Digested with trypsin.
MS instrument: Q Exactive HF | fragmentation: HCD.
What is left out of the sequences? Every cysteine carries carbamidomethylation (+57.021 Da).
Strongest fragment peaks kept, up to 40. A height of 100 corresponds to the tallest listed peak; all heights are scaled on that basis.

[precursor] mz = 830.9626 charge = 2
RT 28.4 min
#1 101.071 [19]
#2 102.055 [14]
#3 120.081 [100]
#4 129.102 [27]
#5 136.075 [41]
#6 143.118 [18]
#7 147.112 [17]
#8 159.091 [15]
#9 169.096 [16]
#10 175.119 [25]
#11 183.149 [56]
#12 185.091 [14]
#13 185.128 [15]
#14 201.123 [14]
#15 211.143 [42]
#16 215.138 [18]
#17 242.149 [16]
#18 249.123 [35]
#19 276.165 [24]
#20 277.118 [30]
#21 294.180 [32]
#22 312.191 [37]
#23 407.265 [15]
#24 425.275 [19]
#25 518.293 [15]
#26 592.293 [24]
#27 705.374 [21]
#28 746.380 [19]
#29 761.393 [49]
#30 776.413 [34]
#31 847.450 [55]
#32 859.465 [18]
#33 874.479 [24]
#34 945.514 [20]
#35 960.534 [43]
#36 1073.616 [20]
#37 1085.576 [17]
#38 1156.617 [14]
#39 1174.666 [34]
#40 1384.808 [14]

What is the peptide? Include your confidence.
FEPLTLLAALSAATDK, probability 99%

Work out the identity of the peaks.
147.112 = y1+, 592.293 = y6+, 705.374 = y7+, 776.413 = y8+, 847.450 = y9+, 960.534 = y10+, 1073.616 = y11+, 1174.666 = y12+, 1384.808 = y14+, 277.118 = b2+, 129.102 = y1-H2O+, 249.123 = a2+, 294.180 = PLT-H2O internal, 312.191 = PLT internal, 425.275 = PLTL internal, 102.055 = Imm-E, 120.081 = Imm-F
Probably mixed in: VGYQAQVIPSILAGM[+15.9949]ALGWIETR/3 at m/z 830.45, with 175.119 = y1+, 276.165 = y2+, 518.293 = y4+, 746.380 = b7+, 761.393 = y6+, 859.465 = b8+, 874.479 = y7+, 945.514 = y8+